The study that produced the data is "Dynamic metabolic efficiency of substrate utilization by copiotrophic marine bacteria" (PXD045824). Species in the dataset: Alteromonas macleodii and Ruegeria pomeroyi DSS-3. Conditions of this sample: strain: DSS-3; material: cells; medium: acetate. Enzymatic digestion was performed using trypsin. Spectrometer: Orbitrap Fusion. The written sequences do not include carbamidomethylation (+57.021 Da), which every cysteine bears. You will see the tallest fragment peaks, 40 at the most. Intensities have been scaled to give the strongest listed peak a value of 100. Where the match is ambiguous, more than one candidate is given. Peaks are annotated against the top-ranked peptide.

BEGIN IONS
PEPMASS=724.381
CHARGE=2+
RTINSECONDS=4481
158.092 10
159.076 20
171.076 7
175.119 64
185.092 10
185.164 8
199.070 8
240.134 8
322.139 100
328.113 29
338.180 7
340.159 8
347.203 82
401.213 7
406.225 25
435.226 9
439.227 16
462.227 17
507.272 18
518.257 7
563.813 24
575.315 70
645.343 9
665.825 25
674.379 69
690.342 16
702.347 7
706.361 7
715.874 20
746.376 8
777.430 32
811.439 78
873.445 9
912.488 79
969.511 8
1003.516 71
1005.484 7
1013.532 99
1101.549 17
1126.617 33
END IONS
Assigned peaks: 158.092 y1-NH3, 159.076 b2, 175.119 y1, 322.139 b3, 338.180 internal-THV, 340.159 internal-TTH, 347.203 y3, 406.225 y7^2, 435.226 b4, 439.227 internal-TTHV, 462.227 y4, 507.272 y9^2, 518.257 b5-H2O, 563.813 y10^2, 575.315 y5, 645.343 y11^2, 674.379 y6, 715.874 precursor-NH3^2, 811.439 y7, 873.445 b8, 912.488 y8, 1013.532 y9, 1101.549 b10, 1126.617 y10
Top hit: TGYLTTHVLDTAR
Confidence: almost certain
Bonds covered: 10 of 12
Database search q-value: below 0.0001
Taxon: Ruegeria pomeroyi